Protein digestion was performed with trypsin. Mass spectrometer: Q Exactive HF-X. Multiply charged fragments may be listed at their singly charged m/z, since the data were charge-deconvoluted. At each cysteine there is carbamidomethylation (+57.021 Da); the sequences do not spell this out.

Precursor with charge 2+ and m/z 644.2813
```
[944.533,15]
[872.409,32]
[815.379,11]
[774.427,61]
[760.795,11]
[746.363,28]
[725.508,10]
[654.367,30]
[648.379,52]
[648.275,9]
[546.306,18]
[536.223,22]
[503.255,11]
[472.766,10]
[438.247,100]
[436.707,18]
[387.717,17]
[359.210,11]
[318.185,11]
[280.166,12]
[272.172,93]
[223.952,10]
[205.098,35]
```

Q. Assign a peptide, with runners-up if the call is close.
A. FGLGS[+79.9663]PLPS[+79.9663]PR, firm

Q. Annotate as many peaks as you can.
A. 205.098 [b2], 272.172 [y2], 318.185 [b3], 436.707 [y8-H3PO4²⁺], 438.247 [y4-H3PO4], 536.223 [y4], 648.379 [y6-H3PO4], 654.367 [b7-H3PO4], 746.363 [y6], 815.379 [y7-H3PO4], 872.409 [y8-H3PO4]